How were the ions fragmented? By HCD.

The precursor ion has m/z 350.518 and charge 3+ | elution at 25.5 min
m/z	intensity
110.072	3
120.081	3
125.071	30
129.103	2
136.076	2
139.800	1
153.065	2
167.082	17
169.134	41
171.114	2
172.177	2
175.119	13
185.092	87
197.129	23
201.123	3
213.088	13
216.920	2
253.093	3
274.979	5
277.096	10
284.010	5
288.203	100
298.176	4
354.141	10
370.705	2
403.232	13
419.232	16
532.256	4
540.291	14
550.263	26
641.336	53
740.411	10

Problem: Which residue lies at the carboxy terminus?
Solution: Arginine (R)

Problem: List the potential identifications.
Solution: DPPVTHDLR
Reliability: 0.99
Alternative assignments: none in contention

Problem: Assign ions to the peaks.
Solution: 110.072 (immonium H), 169.134 (internal PV-CO), 175.119 (y1), 185.092 (a2), 197.129 (internal PV), 201.123 (internal VT), 213.088 (b2), 253.093 (internal HD), 288.203 (y2), 298.176 (internal PVT), 354.141 (internal THD), 370.705 (y6 2+), 403.232 (y3), 419.232 (y7 2+), 540.291 (y4), 550.263 (internal PVTHD), 641.336 (y5), 740.411 (y6)